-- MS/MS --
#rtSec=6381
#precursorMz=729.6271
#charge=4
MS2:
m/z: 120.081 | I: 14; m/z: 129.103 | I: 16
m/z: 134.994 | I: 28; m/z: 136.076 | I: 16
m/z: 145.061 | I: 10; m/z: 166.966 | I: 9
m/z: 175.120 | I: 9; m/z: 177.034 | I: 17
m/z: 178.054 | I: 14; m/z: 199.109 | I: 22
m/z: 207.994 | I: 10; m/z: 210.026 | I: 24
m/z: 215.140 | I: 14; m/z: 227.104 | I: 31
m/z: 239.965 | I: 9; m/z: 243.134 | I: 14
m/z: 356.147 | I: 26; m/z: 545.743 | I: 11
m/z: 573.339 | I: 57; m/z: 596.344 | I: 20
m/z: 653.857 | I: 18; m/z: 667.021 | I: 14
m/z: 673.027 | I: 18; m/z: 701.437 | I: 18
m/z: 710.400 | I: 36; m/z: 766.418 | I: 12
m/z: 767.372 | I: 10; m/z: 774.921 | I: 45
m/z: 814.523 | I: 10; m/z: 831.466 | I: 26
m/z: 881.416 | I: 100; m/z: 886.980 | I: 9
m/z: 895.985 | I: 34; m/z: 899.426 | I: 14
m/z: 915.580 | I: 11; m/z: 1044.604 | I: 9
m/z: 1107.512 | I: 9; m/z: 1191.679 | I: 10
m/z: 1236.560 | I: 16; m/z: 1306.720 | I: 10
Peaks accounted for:
y1 +R: 175.120
y5: 573.339
y6 +K: 701.437
y7 +L: 814.523
y9 +ET: 1044.604
y10 +F: 1191.679
y10²⁺: 596.344
y11²⁺ +D: 653.857
y12²⁺ +I: 710.400
y13²⁺ +E: 774.921
y14²⁺ +I: 831.466
y15²⁺ +E: 895.985
y17³⁺ +PE: 673.027
b2 +EP: 227.104
b8: 899.426
y15-H2O²⁺: 886.980
b7-H2O: 767.372
b8-H2O: 881.416
b10-H2O: 1107.512
b11-H2O: 1236.560
a2: 199.109
TL internal: 215.140
EI internal: 243.134
PEE internal: 356.147
F immonium: 120.081
Suggested sequence: EPSLRDSNPEEIEIDFETLKPSTLR (prob. 99%)
Precursor neutral mass: 2914.479 Da | Residues whose order the peaks leave open: E1-P2, S3-N8, P9-E10, E17-T18, P21-L24

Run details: Organism(s): Homo sapiens. Sample details: strain: HEK293; material: cells; method: affinity purification LC-MS/MS, Q Exactive; treatment: Nematostella GW182 full-length bait. The proteins had been digested by trypsin. Fragmentation: HCD.